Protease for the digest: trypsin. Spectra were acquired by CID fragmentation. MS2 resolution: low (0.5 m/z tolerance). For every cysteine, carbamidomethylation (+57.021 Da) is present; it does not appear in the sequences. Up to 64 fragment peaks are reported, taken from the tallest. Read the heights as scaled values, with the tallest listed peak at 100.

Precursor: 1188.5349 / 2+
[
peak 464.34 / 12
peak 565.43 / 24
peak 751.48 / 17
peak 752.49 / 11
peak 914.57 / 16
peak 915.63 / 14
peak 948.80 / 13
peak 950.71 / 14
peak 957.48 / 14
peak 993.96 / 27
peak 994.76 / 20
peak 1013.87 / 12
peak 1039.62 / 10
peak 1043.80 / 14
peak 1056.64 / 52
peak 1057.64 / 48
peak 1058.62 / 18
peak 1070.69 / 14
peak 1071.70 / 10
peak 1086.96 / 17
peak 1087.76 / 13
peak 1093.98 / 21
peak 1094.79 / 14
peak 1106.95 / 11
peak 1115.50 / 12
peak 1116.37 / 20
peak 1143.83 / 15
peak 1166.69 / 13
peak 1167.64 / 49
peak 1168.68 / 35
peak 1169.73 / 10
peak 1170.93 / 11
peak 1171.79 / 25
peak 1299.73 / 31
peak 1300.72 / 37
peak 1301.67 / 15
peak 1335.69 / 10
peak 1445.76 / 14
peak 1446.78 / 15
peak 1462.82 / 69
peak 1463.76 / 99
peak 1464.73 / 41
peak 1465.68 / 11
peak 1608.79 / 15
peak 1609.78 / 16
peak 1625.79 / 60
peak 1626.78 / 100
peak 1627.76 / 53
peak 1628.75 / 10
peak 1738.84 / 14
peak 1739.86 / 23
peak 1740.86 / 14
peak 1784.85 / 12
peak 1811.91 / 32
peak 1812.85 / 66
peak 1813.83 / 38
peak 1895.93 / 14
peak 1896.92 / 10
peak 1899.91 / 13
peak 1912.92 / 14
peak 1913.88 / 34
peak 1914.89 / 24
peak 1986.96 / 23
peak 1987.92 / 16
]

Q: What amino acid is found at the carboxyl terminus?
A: Lysine (K)

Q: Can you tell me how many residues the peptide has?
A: Residue count: 18.

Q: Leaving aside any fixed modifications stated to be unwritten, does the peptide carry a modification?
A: No modification to report.

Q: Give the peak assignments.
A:
m/z 464.34: y3
m/z 565.43: y4
m/z 751.48: b7 or y5
m/z 914.57: y6 or b8
m/z 1070.69: y7
m/z 1071.70: y7+i
m/z 1166.69: y8-H2O
m/z 1167.64: y8-NH3
m/z 1168.68: y8-NH3+i
m/z 1299.73: y9
m/z 1445.76: b12-NH3 or y10-NH3
m/z 1462.82: y10
m/z 1608.79: b13-NH3 or y11-NH3
m/z 1625.79: y11
m/z 1738.84: y12
m/z 1811.91: b14
m/z 1895.93: b15-NH3
m/z 1896.92: b15-NH3+i
m/z 1912.92: b15

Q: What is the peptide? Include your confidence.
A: {"FGSVSCLYYDNRYWTMWK": "99%"}

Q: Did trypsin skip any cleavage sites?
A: Number missed: 1, directly after R12.

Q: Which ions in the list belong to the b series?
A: b14 and b15.

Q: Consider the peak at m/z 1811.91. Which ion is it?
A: m/z 1811.91 corresponds to b14, i.e. the first 14 residues (FGSVSCLYYDNRYW), charge 1+.